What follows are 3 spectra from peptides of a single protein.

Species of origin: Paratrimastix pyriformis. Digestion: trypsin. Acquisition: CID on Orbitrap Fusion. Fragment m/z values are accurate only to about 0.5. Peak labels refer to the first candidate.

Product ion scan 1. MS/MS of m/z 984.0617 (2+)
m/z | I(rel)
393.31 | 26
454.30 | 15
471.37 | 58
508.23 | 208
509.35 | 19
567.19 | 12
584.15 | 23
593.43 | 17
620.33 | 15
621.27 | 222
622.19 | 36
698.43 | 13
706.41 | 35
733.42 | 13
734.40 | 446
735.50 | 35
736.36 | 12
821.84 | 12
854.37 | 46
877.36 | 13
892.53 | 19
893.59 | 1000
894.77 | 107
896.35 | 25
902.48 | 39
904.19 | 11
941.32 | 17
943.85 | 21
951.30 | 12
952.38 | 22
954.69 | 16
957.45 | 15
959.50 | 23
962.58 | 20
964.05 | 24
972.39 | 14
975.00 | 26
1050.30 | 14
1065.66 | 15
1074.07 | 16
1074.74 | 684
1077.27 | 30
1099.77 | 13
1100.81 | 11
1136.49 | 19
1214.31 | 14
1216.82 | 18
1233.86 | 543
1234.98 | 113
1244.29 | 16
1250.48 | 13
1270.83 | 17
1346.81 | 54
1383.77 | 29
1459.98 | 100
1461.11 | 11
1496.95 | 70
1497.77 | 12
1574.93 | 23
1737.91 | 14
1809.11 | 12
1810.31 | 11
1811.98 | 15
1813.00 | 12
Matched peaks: 471.37: y4, 584.15: y5 +L, 893.59: y8 +PVL, 1233.86: y12, 1346.81: y13 +L, 1459.98: y14 +L, 1574.93: y15 +D, 393.31: b1 +[TMT6plex]-Y, 508.23: b2 +D, 621.27: b3 +L, 734.40: b4 +L, 902.48: b6 +PA, 959.50: b7 +G, 1074.74: b8 +D, 1383.77: b11 +PVL, 1496.95: b12 +L, 706.41: a4, 975.00: precursor-H2O 2+, 509.35: b2 isotope, 622.19: b3 isotope, 735.50: b4 isotope, 894.77: y8 isotope, 1234.98: y12 isotope, 1461.11: y14 isotope, 1497.77: b12 isotope
Ranked matches:
1. [TMT6plex]-YDLLPAGDPVLLPQAR (0.99)

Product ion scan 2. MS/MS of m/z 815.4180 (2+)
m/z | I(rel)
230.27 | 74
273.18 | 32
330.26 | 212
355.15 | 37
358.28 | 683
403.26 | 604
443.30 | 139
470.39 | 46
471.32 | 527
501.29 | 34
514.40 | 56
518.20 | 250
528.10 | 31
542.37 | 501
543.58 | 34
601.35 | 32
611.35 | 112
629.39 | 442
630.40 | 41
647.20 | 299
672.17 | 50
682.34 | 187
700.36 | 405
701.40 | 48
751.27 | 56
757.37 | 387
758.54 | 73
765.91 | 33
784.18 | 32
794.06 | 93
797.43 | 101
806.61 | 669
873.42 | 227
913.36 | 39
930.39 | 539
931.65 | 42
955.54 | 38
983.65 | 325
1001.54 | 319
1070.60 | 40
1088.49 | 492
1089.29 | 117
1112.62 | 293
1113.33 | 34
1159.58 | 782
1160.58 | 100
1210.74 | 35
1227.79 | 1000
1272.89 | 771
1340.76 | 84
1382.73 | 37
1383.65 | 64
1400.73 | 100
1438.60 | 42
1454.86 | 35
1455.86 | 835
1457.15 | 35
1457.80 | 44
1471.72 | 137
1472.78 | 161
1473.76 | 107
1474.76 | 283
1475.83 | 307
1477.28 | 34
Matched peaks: 403.26: y3 +IDR, 518.20: y4 +D, 647.20: y5 +E, 873.42: y7 +PE, 930.39: y8 +G, 1001.54: y9 +A, 1088.49: y10 +S, 1159.58: y11 +A, 358.28: b1 +[TMT6plex]-Q, 471.32: b2 +I, 542.37: b3 +A, 629.39: b4 +S, 700.36: b5 +A, 757.37: b6 +G, 983.65: b8 +PE, 1112.62: b9 +E, 1340.76: b11 +DI, 1455.86: b12 +D, 273.18: y2-NH3, 913.36: y8-NH3, 1070.60: y10-H2O, 611.35: b4-H2O, 682.34: b5-H2O, 1210.74: b10-NH3, 1438.60: b12-NH3, 330.26: a1, 443.30: a2, 514.40: a3, 601.35: a4, 955.54: a8, 806.61: precursor-H2O 2+, 630.40: b4 isotope, 701.40: b5 isotope, 758.54: b6 isotope, 1089.29: y10 isotope, 1160.58: y11 isotope
Ranked matches:
1. [TMT6plex]-QIASAGPEEDIDR (0.99)

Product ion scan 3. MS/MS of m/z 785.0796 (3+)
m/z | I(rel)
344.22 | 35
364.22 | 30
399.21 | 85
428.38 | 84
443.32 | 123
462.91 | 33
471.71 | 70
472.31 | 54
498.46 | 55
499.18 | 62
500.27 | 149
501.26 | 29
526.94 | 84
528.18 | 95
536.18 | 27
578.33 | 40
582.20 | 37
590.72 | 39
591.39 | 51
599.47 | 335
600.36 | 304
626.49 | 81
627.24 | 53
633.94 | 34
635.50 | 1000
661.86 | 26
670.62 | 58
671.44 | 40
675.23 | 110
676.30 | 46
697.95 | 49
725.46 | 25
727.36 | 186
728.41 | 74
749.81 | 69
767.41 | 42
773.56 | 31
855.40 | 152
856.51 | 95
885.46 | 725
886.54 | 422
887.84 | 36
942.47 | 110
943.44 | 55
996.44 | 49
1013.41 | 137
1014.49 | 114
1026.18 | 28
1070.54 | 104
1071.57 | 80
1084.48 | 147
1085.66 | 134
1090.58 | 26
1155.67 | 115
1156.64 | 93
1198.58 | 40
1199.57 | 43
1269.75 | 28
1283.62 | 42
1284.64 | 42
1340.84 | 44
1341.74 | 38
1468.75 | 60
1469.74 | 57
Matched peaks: 399.21: y3 +SHR, 528.18: y4 +E, 675.23: y5 +F, 885.46: y7 +PL, 443.32: y7 2+, 1013.41: y8 +Q, 1084.48: y9 +A, 1155.67: y10 +A, 578.33: y10 2+, 1283.62: y11 +Q, 749.81: y13 2+ +SQ, 500.27: b3 +[TMT6plex]-AAQ, 599.47: b4 +V, 727.36: b5 +Q, 855.40: b6 +Q, 428.38: b6 2+, 942.47: b7 +S, 1070.54: b8 +Q, 1198.58: b9 +Q, 1269.75: b10 +A, 635.50: b10 2+, 1468.75: b12 +AQ, 996.44: y8-NH3, 582.20: b4-NH3, 590.72: b9-H2O 2+, 626.49: b10-H2O 2+, 344.22: a2, 472.31: a3, 501.26: b3 isotope, 676.30: y5 isotope, 728.41: b5 isotope, 856.51: b6 isotope, 886.54: y7 isotope, 943.44: b7 isotope, 1071.57: b8 isotope, 1156.64: y10 isotope, 1469.74: b12 isotope
Ranked matches:
1. [TMT6plex]-AAQVQQSQQAAQPLFESHR (0.99)

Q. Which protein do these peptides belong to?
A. Lupus brain antigen (PAPYR_5021, A0ABQ8UKL9).